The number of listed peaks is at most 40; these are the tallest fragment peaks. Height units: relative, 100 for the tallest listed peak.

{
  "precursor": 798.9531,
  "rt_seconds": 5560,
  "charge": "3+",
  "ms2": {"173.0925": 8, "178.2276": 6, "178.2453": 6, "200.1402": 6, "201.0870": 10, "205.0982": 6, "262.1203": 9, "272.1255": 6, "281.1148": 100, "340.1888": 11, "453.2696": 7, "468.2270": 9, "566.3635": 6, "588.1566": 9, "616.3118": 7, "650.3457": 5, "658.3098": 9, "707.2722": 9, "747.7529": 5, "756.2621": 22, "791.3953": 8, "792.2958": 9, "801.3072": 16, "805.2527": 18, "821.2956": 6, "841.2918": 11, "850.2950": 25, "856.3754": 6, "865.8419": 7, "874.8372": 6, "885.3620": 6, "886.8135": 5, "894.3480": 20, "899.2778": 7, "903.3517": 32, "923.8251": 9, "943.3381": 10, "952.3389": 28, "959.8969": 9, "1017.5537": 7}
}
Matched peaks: y2 +FD at 281.11, b2 +AE at 201.09, b3 +A at 272.13, b6 +KEE at 658.31, b13++ at 805.25, b15++ +MG at 899.28, b8-H3PO4 at 856.38, b13-H3PO4++ at 756.26, b15-H3PO4++ at 850.30, b16-H3PO4++ at 923.83, b17-H3PO4++ at 952.34, a2 at 173.09, internal AK at 200.14, internal GF at 205.10, internal GFG at 262.12
Plausible peptides:
  AEAKEES(ph)EES(ph)DEDMGFGLFD [fairly confident]
Measured neutral mass: 2393.837 Da

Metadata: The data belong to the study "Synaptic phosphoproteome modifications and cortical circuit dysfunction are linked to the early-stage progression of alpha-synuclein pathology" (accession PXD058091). Sample: Mus musculus. Sample conditions: strain: C57; material: sensorimotor cortex homogenate; treatment: alpha-synuclein preformed fibrils; time: 3 months post-injection; extract: phosphopeptide enrichment (PolyMAC). Digestion was done with trypsin. The instrument in this experiment was Orbitrap Fusion Lumos; ions were fragmented by HCD.